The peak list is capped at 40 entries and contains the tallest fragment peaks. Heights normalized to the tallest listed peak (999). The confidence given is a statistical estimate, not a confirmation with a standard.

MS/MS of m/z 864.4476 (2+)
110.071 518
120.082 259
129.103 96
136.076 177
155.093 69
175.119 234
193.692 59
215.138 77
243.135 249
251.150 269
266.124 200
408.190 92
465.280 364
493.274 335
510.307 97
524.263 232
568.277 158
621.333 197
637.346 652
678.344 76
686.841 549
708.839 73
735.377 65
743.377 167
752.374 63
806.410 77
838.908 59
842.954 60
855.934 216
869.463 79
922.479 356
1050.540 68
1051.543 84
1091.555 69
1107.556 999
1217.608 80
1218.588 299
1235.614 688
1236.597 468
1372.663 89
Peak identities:
* 175.12 = y1 +R
* 524.26 = y3 +YW
* 637.35 = y4 +I
* 752.37 = y5 +D
* 922.48 = y7 +GL
* 1050.54 = y8 +Q
* 1107.56 = y9 +G
* 1235.61 = y10 +Q
* 1372.66 = y11 +H
* 686.84 = y11++
* 743.38 = y12++ +L
* 243.14 = b2 +LE
* 493.27 = b4 +LH
* 621.33 = b5 +Q
* 806.41 = b7 +GQ
* 1091.56 = b10 +GLD
* 1217.61 = y10-H2O
* 1218.59 = y10-NH3
* 215.14 = a2
* 465.28 = a4
* 855.93 = precursor-NH3++
* 251.15 = int. LH
* 266.12 = int. HQ
* 110.07 = immonium H
* 136.08 = immonium Y
* 1051.54 = y8 13C
Candidates, best first:
1) LELHQGQGLDIYWR: high, 99%
Mods: none
Molecular formula: C79H118N22O22
Monoisotopic mass: 1726.8791 Da
Matched intensity: 81%
From protein: Geranylgeranyl pyrophosphate synthase (GGPS1, O95749)
Organism: Homo sapiens
Order not shown by the fragments: L1-E2, G8-L9, Y12-W13

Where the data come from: Origin (species): Homo sapiens. For these spectra the fragmentation method was HCD.